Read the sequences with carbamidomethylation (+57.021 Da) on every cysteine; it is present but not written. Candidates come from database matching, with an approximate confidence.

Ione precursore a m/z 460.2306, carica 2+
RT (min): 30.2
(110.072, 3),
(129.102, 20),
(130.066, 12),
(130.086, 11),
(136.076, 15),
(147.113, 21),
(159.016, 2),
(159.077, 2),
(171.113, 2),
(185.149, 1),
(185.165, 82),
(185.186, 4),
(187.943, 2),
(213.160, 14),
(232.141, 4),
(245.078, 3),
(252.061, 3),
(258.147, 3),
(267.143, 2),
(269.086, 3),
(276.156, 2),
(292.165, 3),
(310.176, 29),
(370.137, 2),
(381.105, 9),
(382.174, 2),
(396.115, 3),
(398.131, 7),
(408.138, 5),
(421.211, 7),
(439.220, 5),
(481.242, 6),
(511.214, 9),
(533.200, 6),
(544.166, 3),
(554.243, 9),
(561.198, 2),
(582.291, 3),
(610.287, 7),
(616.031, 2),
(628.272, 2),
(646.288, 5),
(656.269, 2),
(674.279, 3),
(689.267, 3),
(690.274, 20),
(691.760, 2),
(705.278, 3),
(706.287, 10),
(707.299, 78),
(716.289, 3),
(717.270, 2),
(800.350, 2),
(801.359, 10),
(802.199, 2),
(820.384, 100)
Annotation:
- 147.113: y1 +K
- 310.176: y2 +Y
- 439.220: y3 +E
- 554.243: y4 +D
- 707.299: y5 +H(ox)
- 820.384: y6 +I
- 213.160: b2 +VI
- 481.242: b4 +H(ox)D
- 610.287: b5 +E
- 129.102: y1-H2O
- 130.086: y1-NH3
- 292.165: y2-H2O
- 421.211: y3-H2O
- 690.274: y5-NH3
- 185.165: a2
- 582.291: a5
- 245.078: internal DE
- 267.143: internal IH(ox)
- 269.086: internal H(ox)D
- 382.174: internal IH(ox)D
- 398.131: internal H(ox)DE
- 408.138: internal DEY
- 511.214: internal IH(ox)DE
- 561.198: internal H(ox)DEY
- 110.072: immonium H
- 136.076: immonium Y
Proposed peptides:
  VIH(ox)DEYK 90%
Chemical formula: C41H62N10O14
Error: +2.1 ppm
Intensity explained: 81%
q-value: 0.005
From protein: Secretory-abundant heat soluble protein 1 (SAHS1, J7MFT5)
Precursor neutral mass: 918.447 Da

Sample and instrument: Organisms in this study: Ramazzottius varieornatus and Hypsibius exemplaris. Recorded for this sample: material: storage cells; treatment: starved 48 h. Proteins were subjected to digestion with trypsin. Spectra were acquired by HCD fragmentation; the instrument was Orbitrap Exploris 480.